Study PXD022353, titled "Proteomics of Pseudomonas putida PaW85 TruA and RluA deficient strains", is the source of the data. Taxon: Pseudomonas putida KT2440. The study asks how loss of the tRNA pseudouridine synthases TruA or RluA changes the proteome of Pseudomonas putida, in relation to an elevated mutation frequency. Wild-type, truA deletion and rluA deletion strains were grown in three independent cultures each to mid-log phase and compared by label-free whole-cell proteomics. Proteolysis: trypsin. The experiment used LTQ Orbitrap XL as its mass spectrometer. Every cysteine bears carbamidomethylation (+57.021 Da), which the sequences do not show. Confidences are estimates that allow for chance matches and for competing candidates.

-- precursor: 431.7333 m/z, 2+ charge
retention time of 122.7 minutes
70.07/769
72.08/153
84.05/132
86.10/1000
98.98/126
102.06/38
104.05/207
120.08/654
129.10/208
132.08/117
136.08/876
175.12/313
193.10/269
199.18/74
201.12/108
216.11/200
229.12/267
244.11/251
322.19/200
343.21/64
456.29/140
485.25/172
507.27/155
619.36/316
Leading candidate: GWYLAPR [probable]
Mass error: +2.7 ppm
Bonds covered: 4 of 6
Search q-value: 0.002
Source protein: 5-formyltetrahydrofolate cyclo-ligase (fau, Q88CH8)
Species: Pseudomonas putida
Measured neutral mass: 861.452 Da
Residues whose order the peaks leave open: G1-W2, A5-P6
Ions assigned:
70.07/769 [imm P]
72.08/153 [?]
84.05/132 [?]
86.10/1000 [imm L/I]
98.98/126 [?]
102.06/38 [?]
104.05/207 [?]
120.08/654 [?]
129.10/208 [?]
132.08/117 [?]
136.08/876 [imm Y]
175.12/313 [y_1]
193.10/269 [?]
199.18/74 [?]
201.12/108 [?]
216.11/200 [a_2]
229.12/267 [?]
244.11/251 [b_2]
322.19/200 [?]
343.21/64 [y_3]
456.29/140 [y_4]
485.25/172 [?]
507.27/155 [?]
619.36/316 [y_5]